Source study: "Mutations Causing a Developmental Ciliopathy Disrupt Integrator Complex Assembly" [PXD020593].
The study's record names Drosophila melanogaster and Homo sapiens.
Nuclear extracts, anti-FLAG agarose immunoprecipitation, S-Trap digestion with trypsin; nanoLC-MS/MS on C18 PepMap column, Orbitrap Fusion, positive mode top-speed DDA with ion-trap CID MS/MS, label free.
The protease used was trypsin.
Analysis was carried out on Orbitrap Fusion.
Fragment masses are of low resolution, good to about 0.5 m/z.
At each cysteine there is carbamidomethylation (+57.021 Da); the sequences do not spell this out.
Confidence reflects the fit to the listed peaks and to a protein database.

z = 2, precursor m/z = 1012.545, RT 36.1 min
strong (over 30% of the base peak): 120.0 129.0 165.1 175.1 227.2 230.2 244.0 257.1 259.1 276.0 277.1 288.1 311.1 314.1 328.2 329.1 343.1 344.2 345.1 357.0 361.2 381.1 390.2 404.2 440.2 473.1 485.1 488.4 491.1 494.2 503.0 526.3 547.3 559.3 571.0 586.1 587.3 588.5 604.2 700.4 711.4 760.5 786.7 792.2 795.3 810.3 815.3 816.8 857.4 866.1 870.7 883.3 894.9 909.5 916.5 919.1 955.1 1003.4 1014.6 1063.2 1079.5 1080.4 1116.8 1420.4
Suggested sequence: FQQSLLNNYTDIVSILR (confidence 0.99)
Mods: none | Calculated monoisotopic mass: 2023.0738 Da | Bond coverage: 12 of 16 | Taxon: Drosophila melanogaster | Order not fixed by the main ion series: F1-Q2, L6-N8, S14-I15
Peak identities:
mz,ion
488.4,y4
276.0,b2
587.3,y5
700.4,y6
175.1,y1
259.1,b2-NH3
604.2,b5
1079.5,y9
473.1,b4-H2O
916.5,y8
404.2,b3
1080.4,y9 13C
1003.4,precursor-H2O(2+)
491.1,b4
288.1,y2
815.3,y7